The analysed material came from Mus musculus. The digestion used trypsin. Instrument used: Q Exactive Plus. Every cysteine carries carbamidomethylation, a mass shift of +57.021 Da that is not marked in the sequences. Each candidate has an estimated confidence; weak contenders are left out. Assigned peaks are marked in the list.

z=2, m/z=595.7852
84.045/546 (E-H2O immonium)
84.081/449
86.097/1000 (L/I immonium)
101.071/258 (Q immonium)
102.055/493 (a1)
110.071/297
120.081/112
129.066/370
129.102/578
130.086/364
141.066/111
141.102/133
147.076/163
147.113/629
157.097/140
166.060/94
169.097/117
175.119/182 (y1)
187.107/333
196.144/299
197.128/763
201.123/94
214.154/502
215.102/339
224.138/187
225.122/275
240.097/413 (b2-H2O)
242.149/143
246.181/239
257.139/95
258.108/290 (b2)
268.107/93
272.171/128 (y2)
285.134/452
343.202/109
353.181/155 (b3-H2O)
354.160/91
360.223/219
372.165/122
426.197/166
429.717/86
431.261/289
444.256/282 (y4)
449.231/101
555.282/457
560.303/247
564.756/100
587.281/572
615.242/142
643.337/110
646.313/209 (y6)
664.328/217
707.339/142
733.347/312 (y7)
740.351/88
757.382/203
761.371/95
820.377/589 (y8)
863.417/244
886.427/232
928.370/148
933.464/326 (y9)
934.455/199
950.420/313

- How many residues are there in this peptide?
  Number of residues: 11.

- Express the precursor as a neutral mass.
  From (m/z − 1.00728) × 2 we get 1189.556 Da.

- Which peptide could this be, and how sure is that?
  {"EQLSSSDTAPR": 0.99}

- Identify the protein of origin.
  Basic helix-loop-helix ARNT-like protein 1 (Bmal1, Q9WTL8), residues 213 to 223; number of other genes with the same peptide: 2.

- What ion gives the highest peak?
  The ion at m/z 86.097 is L/I immonium, corresponding to the immonium ion of leucine or isoleucine.

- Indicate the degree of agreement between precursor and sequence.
  The computed m/z is 595.7860; the error is therefore -1.4 ppm.